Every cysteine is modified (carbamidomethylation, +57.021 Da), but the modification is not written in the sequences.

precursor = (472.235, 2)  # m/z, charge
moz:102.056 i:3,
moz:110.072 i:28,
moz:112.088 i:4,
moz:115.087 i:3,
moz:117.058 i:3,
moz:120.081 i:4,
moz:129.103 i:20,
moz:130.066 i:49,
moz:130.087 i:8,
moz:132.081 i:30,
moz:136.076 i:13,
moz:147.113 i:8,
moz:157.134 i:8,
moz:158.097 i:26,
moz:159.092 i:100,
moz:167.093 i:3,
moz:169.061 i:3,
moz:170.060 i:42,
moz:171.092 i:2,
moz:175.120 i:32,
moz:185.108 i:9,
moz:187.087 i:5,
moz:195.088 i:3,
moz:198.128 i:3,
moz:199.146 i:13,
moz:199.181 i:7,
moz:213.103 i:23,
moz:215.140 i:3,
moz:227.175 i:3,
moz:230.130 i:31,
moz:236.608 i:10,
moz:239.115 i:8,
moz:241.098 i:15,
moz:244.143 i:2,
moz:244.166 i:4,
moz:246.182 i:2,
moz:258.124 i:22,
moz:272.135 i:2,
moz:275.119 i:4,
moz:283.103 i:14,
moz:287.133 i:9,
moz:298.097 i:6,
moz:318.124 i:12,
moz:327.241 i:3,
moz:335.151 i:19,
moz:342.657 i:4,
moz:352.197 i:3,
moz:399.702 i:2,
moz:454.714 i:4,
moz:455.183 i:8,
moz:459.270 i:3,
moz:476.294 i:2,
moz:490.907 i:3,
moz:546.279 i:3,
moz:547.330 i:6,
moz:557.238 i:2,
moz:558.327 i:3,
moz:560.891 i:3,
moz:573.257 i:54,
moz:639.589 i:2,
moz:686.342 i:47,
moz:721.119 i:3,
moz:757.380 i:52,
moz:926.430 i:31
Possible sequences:
* WALTHCR | 99%
Mods: only the fixed ones
Monoisotopic mass: 942.4494 Da
Bond coverage: 5 of 6
Protein match: Asparagine--tRNA ligase (asnS, A0AA87TEW4)
Location: 283-289
Observed mass: 942.455 Da
Matched peaks: 175.120 y1 | 335.151 y2 | 573.257 y4 | 287.133 y4++ | 686.342 y5 | 757.380 y6 | 258.124 b2 | 318.124 y2-NH3 | 455.183 y3-NH3 | 230.130 a2 | 215.140 internal LT | 239.115 internal TH | 298.097 internal HC | 352.197 internal LTH | 110.072 H immonium | 112.088 R-NH3 immonium | 159.092 W immonium

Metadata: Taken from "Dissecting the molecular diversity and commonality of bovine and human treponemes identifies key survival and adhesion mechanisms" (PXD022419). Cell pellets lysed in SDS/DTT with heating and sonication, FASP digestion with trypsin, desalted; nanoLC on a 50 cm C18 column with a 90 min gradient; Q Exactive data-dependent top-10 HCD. Proteolysis was carried out with trypsin. Instrument for these spectra: Q Exactive.